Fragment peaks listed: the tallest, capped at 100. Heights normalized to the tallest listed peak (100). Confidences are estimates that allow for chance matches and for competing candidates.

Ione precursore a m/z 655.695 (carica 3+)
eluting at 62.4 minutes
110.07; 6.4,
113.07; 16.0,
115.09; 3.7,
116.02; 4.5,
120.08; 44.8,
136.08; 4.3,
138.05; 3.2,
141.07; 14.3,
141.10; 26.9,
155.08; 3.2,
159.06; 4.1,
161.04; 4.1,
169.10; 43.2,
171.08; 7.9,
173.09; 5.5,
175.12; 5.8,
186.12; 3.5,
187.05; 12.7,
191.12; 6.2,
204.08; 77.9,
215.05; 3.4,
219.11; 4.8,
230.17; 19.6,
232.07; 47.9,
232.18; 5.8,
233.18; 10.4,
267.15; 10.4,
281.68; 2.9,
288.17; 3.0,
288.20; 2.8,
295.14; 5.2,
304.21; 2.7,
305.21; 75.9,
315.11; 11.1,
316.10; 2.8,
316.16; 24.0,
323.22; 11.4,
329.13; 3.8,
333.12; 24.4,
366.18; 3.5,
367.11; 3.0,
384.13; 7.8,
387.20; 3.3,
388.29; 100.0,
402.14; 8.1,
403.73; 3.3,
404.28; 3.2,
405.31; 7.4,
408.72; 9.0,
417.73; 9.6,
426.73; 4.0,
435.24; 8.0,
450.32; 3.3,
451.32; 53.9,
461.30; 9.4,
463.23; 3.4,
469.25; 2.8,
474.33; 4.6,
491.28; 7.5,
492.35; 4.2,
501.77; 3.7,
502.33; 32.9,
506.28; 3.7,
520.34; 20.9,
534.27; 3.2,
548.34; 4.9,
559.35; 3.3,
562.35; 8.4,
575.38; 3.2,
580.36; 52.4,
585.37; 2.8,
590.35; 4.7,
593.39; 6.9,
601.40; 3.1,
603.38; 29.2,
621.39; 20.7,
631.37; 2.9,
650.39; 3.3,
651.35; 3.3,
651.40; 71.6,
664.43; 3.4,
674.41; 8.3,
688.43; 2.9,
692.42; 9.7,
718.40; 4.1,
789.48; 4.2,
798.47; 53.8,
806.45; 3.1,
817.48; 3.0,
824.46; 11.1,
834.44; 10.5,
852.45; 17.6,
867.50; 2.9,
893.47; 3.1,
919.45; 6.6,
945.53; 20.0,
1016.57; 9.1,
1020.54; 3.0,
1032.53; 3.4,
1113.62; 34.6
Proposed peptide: C(cam)ATSK(tmtpro)PAFFAEK(tmtpro)
ID confidence: 99%
Mods: carbamidomethylation on C1, a TMTpro tag on K5 and a TMTpro tag on K12
Theoretical neutral mass: 1964.0687 Da
Share of listed intensity explained: 69%
Backbone bonds with an ion: 9 of 11
Protein's organism: Homo sapiens
Order taken from the database: C1-A2, S4-K5
Fragment ions: 451.32: y1, 580.36: y2, 651.40: y3, 798.47: y4, 945.53: y5, 1016.57: y6, 1113.62: y7, 867.50: y10++, 232.07: b2, 333.12: b3, 852.45: b5, 426.73: b5++, 1020.54: b7, 562.35: y2-H2O, 281.68: y2-H2O++, 315.11: b3-H2O, 402.14: b4-H2O, 834.44: b5-H2O, 417.73: b5-H2O++, 501.77: b7-H2O++, 204.08: a2, 824.46: a5, 141.10: internal PA-CO, 155.08: internal AT-H2O, 169.10: internal PA, 173.09: internal AT, 191.12: internal AF-CO, 219.11: internal AF, 267.15: internal FF-CO, 295.14: internal FF, 316.16: internal PAF, 366.18: internal AFF, 463.23: internal PAFF, 492.35: internal SK(tmtpro)-CO, 502.33: internal SK(tmtpro)-H2O, 520.34: internal SK(tmtpro), 534.27: internal PAFFA, 601.40: internal K(tmtpro)PA, 603.38: internal TSK(tmtpro)-H2O, 621.39: internal TSK(tmtpro), 688.43: internal SK(tmtpro)PA, 692.42: internal ATSK(tmtpro), 120.08: Imm-F, 305.21: tag ion

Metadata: The analysed material came from Homo sapiens. The protease used was trypsin. These are HCD spectra acquired on Orbitrap Exploris 480.